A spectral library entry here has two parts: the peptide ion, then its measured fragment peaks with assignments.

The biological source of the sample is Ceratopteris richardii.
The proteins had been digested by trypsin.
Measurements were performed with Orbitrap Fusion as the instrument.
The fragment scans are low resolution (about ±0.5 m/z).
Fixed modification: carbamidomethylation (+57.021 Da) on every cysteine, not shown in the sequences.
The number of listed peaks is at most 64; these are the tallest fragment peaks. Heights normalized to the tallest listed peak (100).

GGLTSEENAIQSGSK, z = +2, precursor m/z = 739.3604
329.12 23 b(4)
378.18 14 y(4)
399.08 12
489.44 16
506.12 16 y(5)
506.72 19
517.26 21 a(6)
518.61 14
529.10 17
539.49 13
611.44 15
619.26 16 y(6)
624.35 18
625.47 73
628.22 15
642.69 14
651.22 12
656.17 25 b(7)-H2O
674.50 17
682.08 12
683.33 22
684.54 34
685.95 13
694.82 29
701.94 23
703.33 32
703.96 15
709.98 31
711.64 24
712.39 37
714.05 19
719.94 21
720.75 87
721.43 100
722.44 66
729.80 66
730.67 40
750.55 23
751.45 19
803.53 14
804.52 13
842.33 18 b(9)-NH3
849.54 40
850.40 43
851.34 16
859.36 12 b(9)
867.47 14
907.31 21
915.34 12
933.50 41 y(9)
941.02 14
948.58 41
949.44 20
972.44 22 b(10)
1082.43 12 b(11)-H2O
1088.40 14
1118.33 19
1149.50 40 y(11)
1150.46 13 y(11) isotope
1176.62 12
1187.50 17 b(12)
1234.58 19
1273.53 13
1292.47 15
Confidence: 99%

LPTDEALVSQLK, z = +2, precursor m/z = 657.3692
313.89 11
372.09 9
427.11 16 b(4)
470.10 37
475.26 46 y(4)
476.47 14
480.82 14
491.30 17
493.52 9
497.05 12
526.28 12
528.01 10
533.21 12
541.71 10
543.40 16
550.96 10
562.24 17
571.88 11
574.42 26 y(5)
580.85 20
584.59 27
585.60 22
586.20 22
598.93 18
600.92 100 y(11)^2
612.75 22
613.89 39
621.31 19
627.23 12 b(6)
629.49 17
630.84 13
632.19 12
633.99 17
638.72 15
639.46 82
640.25 17
641.10 14
642.11 10
643.09 10
647.89 68 parent-H2O^2
648.79 61
649.53 11
671.25 16
679.32 9
687.41 29 y(6)
702.26 14
711.60 18
728.35 9
742.86 13
758.42 31 y(7)
759.67 12
771.87 15
773.67 19
800.79 14
839.23 15 b(8)
855.60 12
887.32 13 y(8)
1002.41 23 y(9)
1036.63 17
1038.58 10
1041.61 21
1103.48 45 y(10)
1104.58 13 y(10) isotope
1167.69 9 b(11)
Confidence: 99%

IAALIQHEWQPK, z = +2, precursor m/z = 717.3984
244.07 19 y(2)
320.00 12
354.12 11
355.06 17 y(3)-NH3
369.13 25 b(4)
433.14 11
505.16 14
550.19 23
558.09 31 y(4)
559.07 18
582.33 20
585.13 13
589.78 31 y(9)^2
593.34 14
594.24 13
601.26 36
610.19 24 b(6)
611.85 10
620.96 15
621.77 18
625.15 48 y(10)^2
625.75 26
634.25 13
635.21 12
645.06 11
654.15 17
660.86 32 y(11)^2
681.70 15
687.14 27 y(5)
688.16 14 y(5) isotope
690.55 12
691.97 16
695.47 14
698.38 35
699.31 74
700.26 24
704.41 16
705.24 21
706.35 19
707.82 70
708.84 81
725.92 27
786.23 25
817.13 13
824.18 56 y(6)
825.21 25 y(6) isotope
876.25 33 b(8)
877.17 19 b(8) isotope
915.25 16
934.23 12 y(7)-H2O
935.28 27 y(7)-NH3
936.19 17 y(7)-NH3 isotope
952.18 64 y(7)
953.16 26 y(7) isotope
1002.27 40
1062.37 24 b(9)
1063.33 19 b(9) isotope
1065.27 37 y(8)
1066.30 46
1172.29 31
1190.30 100 b(10)
1191.30 84 b(10) isotope
1192.21 13
1249.39 13 y(10)
Confidence: 99%

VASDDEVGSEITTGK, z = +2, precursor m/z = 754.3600
374.36 7
406.08 11 y(4)
458.86 10
540.12 18
546.24 6
547.02 7
558.02 6
566.36 7
580.77 10
595.30 8
599.10 10 b(6)-H2O
648.30 10 y(6)
660.67 8
667.44 9
669.26 9 y(13)^2
670.41 6
675.57 11
684.11 7
688.74 15
697.26 12
699.66 11
701.41 8
702.73 8
706.00 100
706.80 12
716.25 6 b(7)
717.45 21
718.95 20
727.93 10
728.58 8
735.01 11
736.20 63
737.25 54
741.41 15
742.74 22
743.59 19
745.55 20 parent-H2O^2
792.41 62 y(8)
793.40 18 y(8) isotope
794.41 6
795.47 13
809.52 7
814.56 8
878.42 6
891.55 25 y(9)
892.38 28
895.36 6
907.91 12
926.43 8
940.38 10
952.75 6
975.35 6
1015.09 7
1020.57 10 y(10)
1102.55 10 b(11)
1139.42 13
1140.50 11
1204.68 8
1237.51 6
1250.54 7 y(12)
1253.41 7
1337.51 11 y(13)
1338.57 16
1343.59 6 b(14)-H2O
Confidence: 99%